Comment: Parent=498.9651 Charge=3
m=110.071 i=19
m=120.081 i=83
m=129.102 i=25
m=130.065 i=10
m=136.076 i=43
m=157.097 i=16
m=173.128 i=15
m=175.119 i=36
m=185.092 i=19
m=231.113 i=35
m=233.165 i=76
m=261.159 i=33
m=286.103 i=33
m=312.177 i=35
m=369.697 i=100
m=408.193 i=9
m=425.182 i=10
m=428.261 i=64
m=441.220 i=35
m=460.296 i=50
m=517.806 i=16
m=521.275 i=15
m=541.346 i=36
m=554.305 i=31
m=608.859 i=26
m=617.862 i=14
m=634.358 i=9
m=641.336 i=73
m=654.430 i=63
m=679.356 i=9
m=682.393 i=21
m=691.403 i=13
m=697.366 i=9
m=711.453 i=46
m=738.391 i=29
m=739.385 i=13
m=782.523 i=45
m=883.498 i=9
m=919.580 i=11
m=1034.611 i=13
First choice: IFTVN(deam)HKLLPVGR [99%]
Modified residues: deamidation on N5
Theoretical neutral mass: 1493.8718 Da
Error: +1.1 ppm
Explained intensity: 53%
Backbone bonds with an ion: 9 of 12
Organism: Homo sapiens
Measured neutral mass: 1493.873 Da
Identified fragments: 110.071 [Imm-H] | 120.081 [Imm-F] | 129.102 [int. VG-CO] | 157.097 [int. VG] | 175.119 [y1] | 233.165 [a2] | 261.159 [b2] | 428.261 [y4] | 460.296 [y8 2+] | 517.806 [y9 2+] | 541.346 [y5] | 608.859 [y11-H2O 2+] | 617.862 [y11 2+] | 654.430 [y6] | 682.393 [y12-H2O 2+] | 691.403 [y12 2+] | 782.523 [y7] | 919.580 [y8] | 1034.611 [y9]

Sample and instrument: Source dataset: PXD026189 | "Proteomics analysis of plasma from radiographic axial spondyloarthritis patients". The sample was sourced from Homo sapiens. Plasma depleted of six abundant proteins (Hu6 affinity cartridge), short SDS-PAGE migration, single band excised, trypsin digestion, label-free LC-MS/MS on Q Exactive HF. Experimental condition: material: depleted plasma; treatment: adalimumab; clinical group: axial spondyloarthritis, non-responder. Digested with trypsin. Analysis was carried out on Q Exactive HF.